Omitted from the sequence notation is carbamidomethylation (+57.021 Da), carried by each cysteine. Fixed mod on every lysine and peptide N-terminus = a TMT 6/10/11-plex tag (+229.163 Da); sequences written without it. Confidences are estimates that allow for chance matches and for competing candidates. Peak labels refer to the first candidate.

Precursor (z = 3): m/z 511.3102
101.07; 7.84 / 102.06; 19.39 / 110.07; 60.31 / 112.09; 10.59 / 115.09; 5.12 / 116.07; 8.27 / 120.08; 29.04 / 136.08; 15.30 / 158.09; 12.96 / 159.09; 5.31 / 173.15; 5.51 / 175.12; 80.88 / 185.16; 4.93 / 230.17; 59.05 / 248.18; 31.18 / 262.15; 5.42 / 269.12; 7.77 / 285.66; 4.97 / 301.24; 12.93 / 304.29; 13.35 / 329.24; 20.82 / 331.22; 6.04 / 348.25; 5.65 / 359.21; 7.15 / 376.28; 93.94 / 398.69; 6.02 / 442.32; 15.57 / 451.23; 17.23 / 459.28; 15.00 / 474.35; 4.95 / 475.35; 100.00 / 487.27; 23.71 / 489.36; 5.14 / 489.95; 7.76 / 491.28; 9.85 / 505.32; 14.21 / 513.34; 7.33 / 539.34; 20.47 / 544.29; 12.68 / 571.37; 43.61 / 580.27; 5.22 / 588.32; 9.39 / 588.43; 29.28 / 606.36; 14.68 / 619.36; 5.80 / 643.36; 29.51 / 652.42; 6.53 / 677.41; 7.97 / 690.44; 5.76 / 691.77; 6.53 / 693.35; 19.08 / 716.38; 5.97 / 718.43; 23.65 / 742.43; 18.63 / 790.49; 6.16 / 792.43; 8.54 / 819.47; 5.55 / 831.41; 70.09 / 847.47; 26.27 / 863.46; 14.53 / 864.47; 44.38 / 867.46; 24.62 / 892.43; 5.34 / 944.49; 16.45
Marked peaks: y(1) 376.28 | y(2) 475.35 | y(3) 588.43 | b(1) 359.21 | b(2) 487.27 | b(3) 588.32 | b(4) 716.38 | b(5) 831.41 | b(6) 944.49 | a(1) 331.22 | a(2) 459.28 | imm(Q) 101.07 | imm(E) 102.06 | cleaved tag 230.17
Best match: EQTQDLIVK
Probability correct: 99%
PTMs: only the fixed ones
Molecular formula: C62[13C]8H120N14[15N]2O21
Calculated monoisotopic mass: 1530.9023 Da
Explained intensity: 37%
Cleavages seen: 8 of 8
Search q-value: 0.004
Protein: Conserved oligomeric Golgi complex subunit 6 (Cog6, Q68FP9)
Protein's organism: Rattus norvegicus

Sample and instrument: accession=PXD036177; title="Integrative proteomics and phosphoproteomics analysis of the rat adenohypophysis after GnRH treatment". Species sampled: Rattus norvegicus. Sample details: material: adenohypophysis; multiplexed conditions: negative control and GnRH (gonadorelin) treated. Proteolytic enzyme: trypsin. Precursors were fragmented using HCD; instrument: Q Exactive HF.